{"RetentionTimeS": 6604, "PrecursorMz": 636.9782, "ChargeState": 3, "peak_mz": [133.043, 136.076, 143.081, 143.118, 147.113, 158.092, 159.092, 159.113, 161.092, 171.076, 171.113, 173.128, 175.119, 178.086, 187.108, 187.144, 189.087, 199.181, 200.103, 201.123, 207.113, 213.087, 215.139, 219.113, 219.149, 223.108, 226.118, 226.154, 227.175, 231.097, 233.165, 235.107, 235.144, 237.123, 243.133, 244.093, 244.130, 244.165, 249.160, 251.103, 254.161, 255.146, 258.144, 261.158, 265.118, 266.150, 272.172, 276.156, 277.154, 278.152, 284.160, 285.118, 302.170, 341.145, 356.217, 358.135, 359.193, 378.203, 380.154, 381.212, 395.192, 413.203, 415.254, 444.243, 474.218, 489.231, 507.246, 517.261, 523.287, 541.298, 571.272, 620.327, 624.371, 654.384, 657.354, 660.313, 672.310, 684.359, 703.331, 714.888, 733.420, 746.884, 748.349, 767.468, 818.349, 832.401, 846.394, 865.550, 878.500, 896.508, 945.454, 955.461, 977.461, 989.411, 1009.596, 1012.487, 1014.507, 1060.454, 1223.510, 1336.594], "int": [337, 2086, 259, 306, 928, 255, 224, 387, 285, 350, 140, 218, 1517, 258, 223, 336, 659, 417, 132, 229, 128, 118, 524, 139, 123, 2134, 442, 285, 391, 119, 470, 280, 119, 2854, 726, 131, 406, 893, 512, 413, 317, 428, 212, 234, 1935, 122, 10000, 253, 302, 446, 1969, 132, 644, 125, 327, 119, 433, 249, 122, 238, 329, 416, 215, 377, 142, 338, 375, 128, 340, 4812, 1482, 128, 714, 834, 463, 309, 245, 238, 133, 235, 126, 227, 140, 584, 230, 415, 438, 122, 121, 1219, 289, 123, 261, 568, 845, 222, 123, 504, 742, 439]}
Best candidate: STILYAGNDKWC[Carbamidomethyl]LDPR [probable, 90%]
Mods: carbamidomethylation on C12
Chemical formula: C84H129N23O26S
Intensity explained: 34%
Bond coverage: 7 of 15
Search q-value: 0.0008
Source protein: Neurotrimin (Ntm, Q99PJ0)
Assignments: 133.043 -> Imm-C(cam) | 136.076 -> Imm-Y | 158.092 -> y(1)-NH3 | 159.092 -> Imm-W | 161.092 -> a(2) | 171.076 -> b(2)-H2O | 175.119 -> y(1) | 189.087 -> b(2) | 254.161 -> y(2)-H2O | 255.146 -> y(2)-NH3 | 272.172 -> y(2) | 284.160 -> b(3)-H2O | 302.170 -> b(3) | 358.135 -> int. AGND | 415.254 -> b(4) | 660.313 -> y(5) | 846.394 -> y(6)

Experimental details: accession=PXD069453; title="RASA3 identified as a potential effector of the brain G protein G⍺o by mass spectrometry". Sample source (organism): Mus musculus. Conditions of this sample: material: whole brain lysate immunoprecipitate; treatment: anti-Gαo IP, GTPγS; dose: 100 µM nucleotide; extract: gel plug in-gel tryptic digest. The digesting enzyme was trypsin. The mass spectrometer used for acquisition was Q Exactive Plus.